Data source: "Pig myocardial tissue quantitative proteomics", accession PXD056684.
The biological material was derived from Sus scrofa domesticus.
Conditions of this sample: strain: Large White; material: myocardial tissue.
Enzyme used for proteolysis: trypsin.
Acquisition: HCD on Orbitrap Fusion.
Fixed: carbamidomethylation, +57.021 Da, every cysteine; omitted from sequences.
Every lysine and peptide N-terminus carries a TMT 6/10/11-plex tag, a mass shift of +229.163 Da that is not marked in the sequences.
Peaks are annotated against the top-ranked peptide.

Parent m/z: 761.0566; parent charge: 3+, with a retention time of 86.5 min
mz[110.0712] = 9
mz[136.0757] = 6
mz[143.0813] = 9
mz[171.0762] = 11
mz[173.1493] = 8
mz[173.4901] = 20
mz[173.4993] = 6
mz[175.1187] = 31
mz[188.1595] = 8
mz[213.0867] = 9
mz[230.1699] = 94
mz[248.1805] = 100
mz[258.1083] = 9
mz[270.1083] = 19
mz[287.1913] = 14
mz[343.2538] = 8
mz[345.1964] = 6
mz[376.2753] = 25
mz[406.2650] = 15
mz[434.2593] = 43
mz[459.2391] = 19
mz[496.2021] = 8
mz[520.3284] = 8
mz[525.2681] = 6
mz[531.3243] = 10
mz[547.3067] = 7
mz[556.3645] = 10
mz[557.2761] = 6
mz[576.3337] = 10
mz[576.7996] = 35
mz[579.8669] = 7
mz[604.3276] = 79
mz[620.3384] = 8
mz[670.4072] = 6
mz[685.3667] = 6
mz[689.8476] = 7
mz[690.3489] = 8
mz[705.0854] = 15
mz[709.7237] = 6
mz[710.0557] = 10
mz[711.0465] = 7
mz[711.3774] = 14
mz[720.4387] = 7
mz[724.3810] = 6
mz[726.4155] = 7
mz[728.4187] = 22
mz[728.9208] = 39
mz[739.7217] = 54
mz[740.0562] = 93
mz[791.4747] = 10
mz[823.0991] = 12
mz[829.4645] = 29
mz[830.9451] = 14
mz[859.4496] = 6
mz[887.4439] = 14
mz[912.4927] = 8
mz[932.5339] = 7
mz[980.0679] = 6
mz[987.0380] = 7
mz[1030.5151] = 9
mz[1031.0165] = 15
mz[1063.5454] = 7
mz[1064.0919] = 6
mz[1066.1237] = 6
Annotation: y(1) = 175.12, tag ion = 230.17, b(3)-CH4SO = 557.28, y(10)²⁺ = 724.38, prec-CH4SO³⁺ = 739.72, prec-CH4SO³⁺+i = 740.06, y(13)²⁺ = 830.95, y(6) = 932.53
Top hit: M[Oxidation]EDGVGCLELAEEAKR
Est. probability: 0.90
Modifications: oxidation on M1
Theoretical neutral mass: 2280.1496 Da
Explained intensity: 27%
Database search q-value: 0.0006